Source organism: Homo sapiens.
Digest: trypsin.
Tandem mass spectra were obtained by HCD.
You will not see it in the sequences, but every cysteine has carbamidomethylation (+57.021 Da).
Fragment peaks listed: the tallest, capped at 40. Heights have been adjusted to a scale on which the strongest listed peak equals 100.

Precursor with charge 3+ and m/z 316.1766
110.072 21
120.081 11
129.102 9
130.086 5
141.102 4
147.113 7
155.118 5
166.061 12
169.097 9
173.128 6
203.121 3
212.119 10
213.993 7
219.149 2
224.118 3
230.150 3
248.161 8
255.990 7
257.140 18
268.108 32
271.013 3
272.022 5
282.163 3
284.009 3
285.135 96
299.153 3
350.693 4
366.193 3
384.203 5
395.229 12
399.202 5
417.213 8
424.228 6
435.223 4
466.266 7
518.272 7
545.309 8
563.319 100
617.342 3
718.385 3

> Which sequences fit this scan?
VFHPAFTK (prob. 0.99)

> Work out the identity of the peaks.
147.113: y1, 248.161: y2, 395.229: y3, 466.266: y4, 563.319: y5, 282.163: y5++, 350.693: y6++, 424.228: y7++, 384.203: b3, 129.102: y1-H2O, 130.086: y1-NH3, 230.150: y2-H2O, 545.309: y5-H2O, 366.193: b3-H2O, 219.149: a2, 141.102: internal PA-CO, 169.097: internal PA, 257.140: internal FH-CO, 285.135: internal FH, 417.213: internal PAFT, 110.072: immonium H, 120.081: immonium F

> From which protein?
Growth hormone-inducible transmembrane protein (GHITM, Q9H3K2), residues 16 to 23.